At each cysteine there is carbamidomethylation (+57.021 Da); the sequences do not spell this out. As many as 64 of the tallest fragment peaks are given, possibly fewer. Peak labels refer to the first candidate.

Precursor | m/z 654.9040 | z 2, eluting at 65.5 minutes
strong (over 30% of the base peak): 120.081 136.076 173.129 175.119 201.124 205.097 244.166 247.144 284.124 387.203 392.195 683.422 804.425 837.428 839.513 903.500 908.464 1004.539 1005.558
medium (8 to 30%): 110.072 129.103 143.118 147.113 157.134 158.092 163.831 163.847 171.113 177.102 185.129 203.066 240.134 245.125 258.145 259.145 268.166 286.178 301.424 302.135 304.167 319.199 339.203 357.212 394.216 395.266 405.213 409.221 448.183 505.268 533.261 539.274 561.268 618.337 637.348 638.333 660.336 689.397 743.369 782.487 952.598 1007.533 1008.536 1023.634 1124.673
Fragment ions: 175.119 -> y1 +R | 683.422 -> y7 | 782.487 -> y8 +V | 839.513 -> y9 +G | 952.598 -> y10 +L | 1023.634 -> y11 +A | 1124.673 -> y12 +T | 185.129 -> b2 +AI | 286.178 -> b3 +T | 357.212 -> b4 +A | 158.092 -> y1-NH3 | 268.166 -> b3-H2O | 339.203 -> b4-H2O | 157.134 -> a2
Peptide matches: {"AITALGVPAVGALR": 0.99}
Modifications: none; Theoretical neutral mass: 1307.7925 Da; Matched intensity: 23%; Source protein: NTPase KAP family P-loop domain-containing protein 1 (nkpd1, E7F0N5); Position in protein: 224-237; Neutral mass: 1307.793 Da; Residues the ladder does not order: A1-I2, P8-L13

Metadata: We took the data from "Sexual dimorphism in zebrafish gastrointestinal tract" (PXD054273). This sample is of Danio rerio origin. Sample conditions: material: gastrointestinal tract. Enzymatic digestion was performed using trypsin. Instrument: Q Exactive HF, HCD.